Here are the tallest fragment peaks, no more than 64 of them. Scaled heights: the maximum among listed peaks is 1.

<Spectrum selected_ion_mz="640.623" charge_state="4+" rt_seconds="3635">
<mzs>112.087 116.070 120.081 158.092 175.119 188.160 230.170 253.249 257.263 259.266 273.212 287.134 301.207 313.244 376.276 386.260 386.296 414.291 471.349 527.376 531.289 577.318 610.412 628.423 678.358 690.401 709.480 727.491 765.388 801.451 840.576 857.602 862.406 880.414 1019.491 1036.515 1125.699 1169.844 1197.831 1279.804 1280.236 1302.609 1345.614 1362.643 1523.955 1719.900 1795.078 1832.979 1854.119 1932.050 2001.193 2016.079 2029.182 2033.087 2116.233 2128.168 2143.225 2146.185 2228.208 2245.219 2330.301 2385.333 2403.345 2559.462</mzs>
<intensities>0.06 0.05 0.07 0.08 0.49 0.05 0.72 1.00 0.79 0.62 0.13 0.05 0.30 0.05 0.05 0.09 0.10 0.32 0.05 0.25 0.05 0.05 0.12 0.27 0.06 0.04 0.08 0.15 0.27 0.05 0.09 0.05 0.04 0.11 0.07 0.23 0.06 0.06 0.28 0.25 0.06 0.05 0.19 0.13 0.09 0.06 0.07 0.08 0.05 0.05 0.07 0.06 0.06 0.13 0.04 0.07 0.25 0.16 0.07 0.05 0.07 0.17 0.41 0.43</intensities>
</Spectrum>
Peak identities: {"112.087": "imm. R-NH3", "120.081": "imm. F", "158.092": "y1-NH3", "175.119": "y1", "230.170": "whole tag", "273.212": "a1", "287.134": "y2-NH3", "301.207": "b1", "386.296": "a2", "414.291": "b2", "471.349": "internal LK[+229.1629]", "527.376": "b3", "531.289": "y4", "610.412": "b4-H2O", "628.423": "b4", "678.358": "y5", "709.480": "b5-H2O", "727.491": "b5", "765.388": "y6", "840.576": "b6", "862.406": "y7-H2O", "880.414": "y7", "1019.491": "y8-NH3", "1036.515": "y8", "1169.844": "a7", "1197.831": "b7", "1280.236": "parent²⁺", "1345.614": "y11-NH3", "1362.643": "y11", "1523.955": "b10", "1719.900": "y12", "1795.078": "b12", "1832.979": "y13", "1932.050": "y14", "2001.193": "a14", "2016.079": "y15-NH3", "2029.182": "b14", "2033.087": "y15", "2128.168": "y16-H2O", "2143.225": "b15", "2146.185": "y16", "2385.333": "b17", "2559.462": "parent"}
Proposed peptide: [+229.1629]-AILTVLK[+229.1629]PNDRDSFNLER
Estimated confidence: almost certain
Runners-up: -
Mods: a TMT 6/10/11-plex tag on the N-terminus and a TMT 6/10/11-plex tag on K7
Calculated mass: 2558.4586 Da
Intensity explained: 63%
Bond coverage: 14 of 17
Observed mass: 2558.463 Da
Residues whose order the peaks leave open: P8-D10, L16-E17

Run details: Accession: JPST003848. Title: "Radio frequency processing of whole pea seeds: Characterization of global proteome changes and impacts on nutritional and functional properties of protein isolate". The material is from Lathyrus oleraceus subsp. oleraceus. Conditions of this sample: material: seed protein isolate. Digestion protease: trypsin. Data were collected on Q Exactive.